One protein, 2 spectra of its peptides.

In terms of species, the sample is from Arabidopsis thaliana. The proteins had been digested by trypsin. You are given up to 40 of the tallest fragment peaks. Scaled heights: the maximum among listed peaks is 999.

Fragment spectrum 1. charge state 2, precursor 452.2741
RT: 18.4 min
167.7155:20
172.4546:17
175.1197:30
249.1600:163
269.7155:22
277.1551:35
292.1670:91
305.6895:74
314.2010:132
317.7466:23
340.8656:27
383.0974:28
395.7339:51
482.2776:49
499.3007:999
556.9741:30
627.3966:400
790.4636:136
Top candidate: IYKPVQR
Chance of being right: 98%
Peaks accounted for:
y1: 175.1197
a2: 249.1600
b2: 277.1551
internal-YK: 292.1670
y5-NH3^2+: 305.6895
y5^2+: 314.2010
y6^2+: 395.7339
y4-NH3: 482.2776
y4: 499.3007
y5: 627.3966
y6: 790.4636

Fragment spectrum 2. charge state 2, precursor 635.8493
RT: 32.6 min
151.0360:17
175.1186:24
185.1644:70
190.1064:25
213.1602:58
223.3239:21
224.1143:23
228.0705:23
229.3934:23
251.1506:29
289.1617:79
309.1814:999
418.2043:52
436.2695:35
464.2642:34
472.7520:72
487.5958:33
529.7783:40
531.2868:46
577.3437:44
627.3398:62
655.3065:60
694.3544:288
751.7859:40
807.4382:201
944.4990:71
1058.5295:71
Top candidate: VLNHLYIENR
Chance of being right: 99%
Peaks accounted for:
y1: 175.1186
a2: 185.1644
b2: 213.1602
internal-HL: 251.1506
y2: 289.1617
y3: 418.2043
a4: 436.2695
b4: 464.2642
y7^2+: 472.7520
y8^2+: 529.7783
y4: 531.2868
b5: 577.3437
parent-NH3^2+: 627.3398
y5: 694.3544
y6: 807.4382
y7: 944.4990
y8: 1058.5295

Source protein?
SNF1-related protein kinase regulatory subunit beta-3 (KINB3, Q9ZUU8).

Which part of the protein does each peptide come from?
VLNHLYIENR (69-78), IYKPVQR (102-108).

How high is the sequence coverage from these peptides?
17 of 114 residues, which is 15%.